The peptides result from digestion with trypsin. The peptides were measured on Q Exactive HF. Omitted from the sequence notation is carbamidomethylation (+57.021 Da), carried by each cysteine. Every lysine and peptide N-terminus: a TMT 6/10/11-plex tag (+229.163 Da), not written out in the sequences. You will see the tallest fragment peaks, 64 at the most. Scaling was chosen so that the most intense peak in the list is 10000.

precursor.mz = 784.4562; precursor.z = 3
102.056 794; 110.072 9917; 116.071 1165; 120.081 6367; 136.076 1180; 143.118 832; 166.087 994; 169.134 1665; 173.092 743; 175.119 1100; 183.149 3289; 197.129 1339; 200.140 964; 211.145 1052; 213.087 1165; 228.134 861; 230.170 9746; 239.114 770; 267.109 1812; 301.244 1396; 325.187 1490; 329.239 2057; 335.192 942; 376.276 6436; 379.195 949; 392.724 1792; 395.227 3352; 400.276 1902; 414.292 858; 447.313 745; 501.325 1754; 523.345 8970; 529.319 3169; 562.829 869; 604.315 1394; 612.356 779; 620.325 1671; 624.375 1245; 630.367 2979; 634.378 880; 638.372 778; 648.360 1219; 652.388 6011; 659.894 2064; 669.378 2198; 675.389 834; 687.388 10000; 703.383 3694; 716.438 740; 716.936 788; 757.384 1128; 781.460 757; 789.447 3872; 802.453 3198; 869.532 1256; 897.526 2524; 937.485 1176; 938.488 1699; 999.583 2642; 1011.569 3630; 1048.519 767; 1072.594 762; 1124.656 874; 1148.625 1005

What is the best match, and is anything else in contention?
VAETGPLNLIDPIHEFK
How sure: 0.99
Next best: none close

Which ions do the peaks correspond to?
| m/z | ion |
|---|---|
| 376.276 | y1+ +K |
| 523.345 | y2+ +F |
| 652.388 | y3+ +E |
| 789.447 | y4+ +H |
| 395.227 | y4++ |
| 999.583 | y6+ +PI |
| 329.239 | b1+ +V |
| 400.276 | b2+ +A |
| 529.319 | b3+ +E |
| 630.367 | b4+ +T |
| 687.388 | b5+ +G |
| 897.526 | b7+ +PL |
| 1011.569 | b8+ +N |
| 1124.656 | b9+ +L |
| 634.378 | y3-H2O+ |
| 612.356 | b4-H2O+ |
| 669.378 | b5-H2O+ |
| 301.244 | a1+ |
| 501.325 | a3+ |
| 869.532 | a7+ |
| 183.149 | int(PL-CO) |
| 200.140 | int(LN-CO) |
| 211.145 | int(PL) |
| 213.087 | int(DP) |
| 228.134 | int(LN) |
| 239.114 | int(HE-CO) |
| 267.109 | int(HE) |
| 325.187 | int(PLN) |
| 102.056 | imm. E |
| 110.072 | imm. H |
| 120.081 | imm. F |
| 230.170 | tag ion |

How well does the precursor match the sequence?
The m/z should be 784.4507 in theory, so the error is +7.0 ppm.

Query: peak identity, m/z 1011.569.
m/z 1011.569 represents b8+, namely the first 8 residues (VAETGPLN), charge 1+.